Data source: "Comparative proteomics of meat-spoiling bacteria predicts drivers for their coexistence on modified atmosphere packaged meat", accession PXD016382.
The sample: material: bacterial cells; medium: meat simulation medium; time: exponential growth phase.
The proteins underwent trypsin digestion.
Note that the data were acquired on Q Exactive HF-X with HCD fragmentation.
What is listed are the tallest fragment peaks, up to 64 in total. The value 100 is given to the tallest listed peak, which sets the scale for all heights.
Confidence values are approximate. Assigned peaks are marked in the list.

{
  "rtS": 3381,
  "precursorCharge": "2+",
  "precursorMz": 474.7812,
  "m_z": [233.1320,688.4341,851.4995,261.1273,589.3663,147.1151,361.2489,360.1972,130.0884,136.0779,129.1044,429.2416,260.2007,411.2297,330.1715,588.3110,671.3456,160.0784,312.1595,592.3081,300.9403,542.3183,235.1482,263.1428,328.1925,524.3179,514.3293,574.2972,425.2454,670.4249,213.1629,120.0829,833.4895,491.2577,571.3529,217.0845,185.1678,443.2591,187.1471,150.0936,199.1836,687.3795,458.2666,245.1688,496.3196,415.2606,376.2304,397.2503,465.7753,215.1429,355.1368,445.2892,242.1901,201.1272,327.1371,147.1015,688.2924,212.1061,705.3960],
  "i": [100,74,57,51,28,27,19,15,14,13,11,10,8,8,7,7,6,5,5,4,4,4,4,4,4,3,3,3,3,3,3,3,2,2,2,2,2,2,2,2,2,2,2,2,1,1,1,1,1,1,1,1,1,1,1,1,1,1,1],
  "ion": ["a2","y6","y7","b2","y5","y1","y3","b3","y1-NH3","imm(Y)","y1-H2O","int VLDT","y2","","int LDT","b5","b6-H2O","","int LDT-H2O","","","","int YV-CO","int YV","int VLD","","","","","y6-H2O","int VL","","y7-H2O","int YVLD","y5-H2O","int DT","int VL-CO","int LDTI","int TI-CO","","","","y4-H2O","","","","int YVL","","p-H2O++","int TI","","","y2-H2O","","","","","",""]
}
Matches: {"PYVLDTIK": 0.99}
Mods: none
Elemental formula: C45H73N9O13
Calculated mass: 947.5328 Da
Error: +15.9 ppm
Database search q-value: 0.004
Source protein: Uroporphyrinogen decarboxylase (hemE, A0A1D2LR59)
Taxon: Brochothrix thermosphacta
Neutral mass: 947.548 Da
Specificity: one end was not made by the enzyme
Residues the ladder does not order: L4-D5